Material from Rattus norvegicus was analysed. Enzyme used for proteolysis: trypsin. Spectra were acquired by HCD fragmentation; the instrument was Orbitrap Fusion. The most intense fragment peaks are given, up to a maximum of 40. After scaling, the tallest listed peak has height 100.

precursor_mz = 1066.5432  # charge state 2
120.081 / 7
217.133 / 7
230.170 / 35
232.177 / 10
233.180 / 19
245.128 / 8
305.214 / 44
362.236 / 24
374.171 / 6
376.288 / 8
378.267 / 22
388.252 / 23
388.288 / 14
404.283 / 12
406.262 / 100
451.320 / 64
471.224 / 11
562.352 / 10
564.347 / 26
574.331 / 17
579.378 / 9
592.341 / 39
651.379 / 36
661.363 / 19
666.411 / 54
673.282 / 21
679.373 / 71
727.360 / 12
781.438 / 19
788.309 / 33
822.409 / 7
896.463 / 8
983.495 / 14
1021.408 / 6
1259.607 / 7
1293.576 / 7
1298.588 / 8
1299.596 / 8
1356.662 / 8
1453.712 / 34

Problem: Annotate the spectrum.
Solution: 451.320 y1 +K(tmtpro) | 579.378 y2 +Q | 666.411 y3 +S | 781.438 y4 +D | 896.463 y5 +D | 983.495 y6 +S | 1259.607 y8 +FE | 1356.662 y9 +P | 1453.712 y10 +P | 727.360 y10^2 | 406.262 b1 +(tmtpro)-T | 592.341 b2 +W | 679.373 b3 +S | 562.352 y2-17 | 574.331 b2-18 | 661.363 b3-18 | 378.267 a1 | 564.347 a2 | 651.379 a3 | 217.133 internal-PF-28 | 245.128 internal-PF | 374.171 internal-PFE | 471.224 internal-PPFE | 673.282 internal-PPFESD | 120.081 imm(F) | 305.214 cleaved tag

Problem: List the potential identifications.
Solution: (tmtpro)-TWSPPFESDDSQK(tmtpro)
Match probability: 99%

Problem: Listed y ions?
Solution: y1, y2, y3, y4, y5, y6, y8, y9 and y10.

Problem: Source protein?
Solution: Insulin receptor (Insr, P15127), residues 685 to 697.

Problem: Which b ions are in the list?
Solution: b1, b2 and b3.

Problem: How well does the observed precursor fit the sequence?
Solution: 0.0 ppm, based on a calculated m/z of 1066.5432.